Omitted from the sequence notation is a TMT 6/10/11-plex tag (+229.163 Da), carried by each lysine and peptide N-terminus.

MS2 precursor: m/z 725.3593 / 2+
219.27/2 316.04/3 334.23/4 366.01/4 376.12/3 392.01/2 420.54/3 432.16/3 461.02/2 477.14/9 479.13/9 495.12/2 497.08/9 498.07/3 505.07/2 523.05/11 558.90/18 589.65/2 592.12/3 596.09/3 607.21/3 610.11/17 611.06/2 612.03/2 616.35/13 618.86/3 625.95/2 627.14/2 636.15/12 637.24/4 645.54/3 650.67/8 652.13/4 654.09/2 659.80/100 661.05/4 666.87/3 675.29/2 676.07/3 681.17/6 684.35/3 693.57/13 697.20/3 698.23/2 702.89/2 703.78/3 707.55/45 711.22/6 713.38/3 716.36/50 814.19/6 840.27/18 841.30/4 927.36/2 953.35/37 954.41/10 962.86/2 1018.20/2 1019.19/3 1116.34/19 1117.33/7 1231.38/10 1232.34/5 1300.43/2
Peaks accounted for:
- y4, 497.08
- y5 +I, 610.11
- y7 +GM(ox), 814.19
- y9 +GF, 1018.20
- b2 +TT, 432.16
- b4 +GF, 636.15
- b6 +GM(ox), 840.27
- b7 +I, 953.35
- b8 +Y, 1116.34
- b9 +D, 1231.38
- y3-18, 316.04
- y4-18, 479.13
- y5-18, 592.12
- b5-18, 675.29
- b10-18, 1300.43
- a3, 461.02
- p-18^2+, 716.36
- y4 isotope, 498.07
- y5 isotope, 611.06
- b4 isotope, 637.24
- b6 isotope, 841.30
- b7 isotope, 954.41
- b8 isotope, 1117.33
- b9 isotope, 1232.34
Rank 1: TTGFGM(ox)IYDSL
Assignment confidence: 99%
Close rivals: -
Calculated monoisotopic mass: 1448.7060 Da | Error: -1.4 ppm | Explained intensity: 44% | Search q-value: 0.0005 | From protein: Small ribosomal subunit protein eS24 (RPS24, P62847) | Protein's organism: Homo sapiens | Measured neutral mass: 1448.704 Da | Order taken from the database: T1-T2, G3-F4, G5-M6, S10-L11

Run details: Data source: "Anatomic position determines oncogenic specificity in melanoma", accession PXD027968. Source species: Homo sapiens. Recorded for this sample: strain: WM3918; material: melanoma cells; genotype: CRKL overexpression; extract: anti-V5 immunoprecipitation; multiplexed groups: V5-tagged CRKL bait (6 replicates) and untagged CRKL control (5 replicates). Proteins were subjected to digestion with trypsin. Instrument: Orbitrap Fusion Lumos, CID. Low-resolution MS/MS; allow 0.5 m/z on fragment masses.